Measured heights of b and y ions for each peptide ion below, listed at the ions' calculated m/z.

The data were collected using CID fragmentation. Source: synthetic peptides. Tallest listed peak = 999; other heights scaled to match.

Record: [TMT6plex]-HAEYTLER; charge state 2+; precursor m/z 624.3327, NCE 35
175.119 40 y1
304.162 30 y2
365.690 80 b4²⁺
367.229 430 b1
416.214 140 b5²⁺
417.246 60 y3
438.266 230 b2
472.756 40 b6²⁺
518.293 90 y4
537.277 100 b7²⁺
567.309 649 b3
681.357 699 y5
730.372 250 b4
810.399 310 y6
831.420 270 b5
881.436 999 y7
944.504 240 b6
1073.547 719 b7

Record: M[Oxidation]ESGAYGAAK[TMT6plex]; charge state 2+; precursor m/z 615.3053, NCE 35
277.085 80 b2
364.117 70 b3
369.721 20 y5²⁺
376.276 440 y1
421.139 30 b4
433.750 20 y7²⁺
447.313 589 y2
477.266 40 y8²⁺
492.176 210 b5
518.350 270 y3
541.788 20 y9²⁺
575.371 999 y4
655.239 370 b6
712.261 80 b7
738.435 619 y5
783.298 200 b8
809.472 90 y6
854.335 210 b9
866.493 180 y7
953.525 210 y8

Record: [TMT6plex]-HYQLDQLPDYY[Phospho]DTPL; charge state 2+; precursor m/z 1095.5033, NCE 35
330.202 30 y3
367.229 20 b1
445.229 20 y4
530.292 20 b2
564.306 60 b7²⁺
658.351 60 b3
670.346 20 b9²⁺
688.259 40 y5
751.878 200 b10²⁺
771.435 130 b4
851.322 130 y6
873.392 330 b11²⁺
886.462 150 b5
930.906 999 b12²⁺
966.349 549 y7
981.430 899 b13²⁺
1014.521 190 b6
1029.956 190 b14²⁺
1063.402 480 y8
1127.605 999 b7
1176.486 40 y9
1224.657 130 b8
1304.545 50 y10
1339.684 40 b9
1419.572 260 y11
1502.748 140 b10
1532.656 10 y12
1745.777 70 b11
1860.804 100 b12
1961.852 20 b13

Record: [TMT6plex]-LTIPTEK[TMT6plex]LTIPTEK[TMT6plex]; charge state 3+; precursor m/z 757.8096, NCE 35
343.254 110 b1
376.276 140 y1
444.302 160 b2
505.318 40 y2
557.386 220 b3
606.366 40 y3
621.397 170 b7²⁺
677.939 320 b8²⁺
694.450 280 y8²⁺
703.419 999 y4
728.463 440 b9²⁺
785.005 450 b10²⁺
816.503 130 y5
858.021 440 y11²⁺
884.055 20 b12²⁺
884.529 110 b6
914.563 100 y12²⁺
917.551 160 y6
948.577 110 b13²⁺
965.087 300 y13²⁺
1030.635 60 y7
1569.003 30 b10

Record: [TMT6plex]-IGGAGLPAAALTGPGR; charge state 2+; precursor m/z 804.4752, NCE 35
329.193 20 y3
343.254 150 b1
386.215 50 y4
400.276 90 b2
455.759 10 y10²⁺
457.297 130 b3
487.262 60 y5
528.334 140 b4
585.356 410 b5
600.346 50 y6
671.383 130 y7
698.440 649 b6
742.421 60 y8
813.458 30 y9
866.530 110 b8
910.510 999 y10
937.567 110 b9
1008.604 160 b10
1023.595 90 y11
1080.616 270 y12
1121.688 130 b11
1151.653 80 y13
1208.675 140 y14
1222.736 90 b12
1265.696 599 y15
1279.757 50 b13
1433.831 50 b15

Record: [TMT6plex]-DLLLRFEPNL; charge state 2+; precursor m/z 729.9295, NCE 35
246.145 15 y2
343.198 132 y3
345.197 220 b1
420.779 191 b5²⁺
458.281 103 b2
494.313 118 b6²⁺
558.834 999 b7²⁺
571.365 176 b3
607.361 118 b8²⁺
664.382 955 b9²⁺
684.449 132 b4
775.410 73 y6
840.550 44 b5
888.494 103 y7
987.619 15 b6
1001.578 118 y8
1114.662 235 y9
1116.661 235 b7

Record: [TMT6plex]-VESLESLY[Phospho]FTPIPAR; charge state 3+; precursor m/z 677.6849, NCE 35
228.650 14 y4²⁺
277.176 87 y5²⁺
327.700 14 y6²⁺
329.239 43 b1
343.209 478 y3
401.235 29 y7²⁺
456.293 72 y4
458.281 43 b2
522.749 58 y8²⁺
545.313 58 b3
553.346 999 y5
579.291 101 y9²⁺
622.807 174 y10²⁺
654.393 333 y6
658.397 145 b4
687.329 43 y11²⁺
743.871 29 y12²⁺
787.440 159 b5
801.462 203 y7
851.908 29 y14²⁺
874.472 101 b6
987.556 87 b7
1044.491 116 y8
1230.586 116 b8
1377.654 14 b9
1478.702 58 b10

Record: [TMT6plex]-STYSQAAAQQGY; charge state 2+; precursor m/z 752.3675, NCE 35
239.103 42 y2
317.202 14 b1
367.161 277 y3
418.250 28 b2
495.220 333 y4
566.257 458 y5
581.313 305 b3
637.294 236 y6
668.345 83 b4
708.331 236 y7
796.404 277 b5
836.390 69 y8
867.441 416 b6
923.422 263 y9
938.478 943 b7
1009.515 999 b8
1086.485 28 y10
1137.574 652 b9
1187.533 28 y11

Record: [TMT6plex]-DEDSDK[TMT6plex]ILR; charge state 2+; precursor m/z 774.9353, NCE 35
288.203 10 y2
345.197 110 b1
379.776 100 y4²⁺
401.287 30 y3
474.240 170 b2
480.806 350 y6²⁺
538.319 70 y7²⁺
574.795 40 b6²⁺
589.267 809 b3
602.840 859 y8²⁺
631.337 70 b7²⁺
676.299 40 b4
687.879 170 b8²⁺
758.545 999 y4
791.326 859 b5
873.572 20 y5
960.604 699 y6
1075.631 100 y7
1148.583 30 b6
1204.673 130 y8
1261.668 60 b7
1374.752 230 b8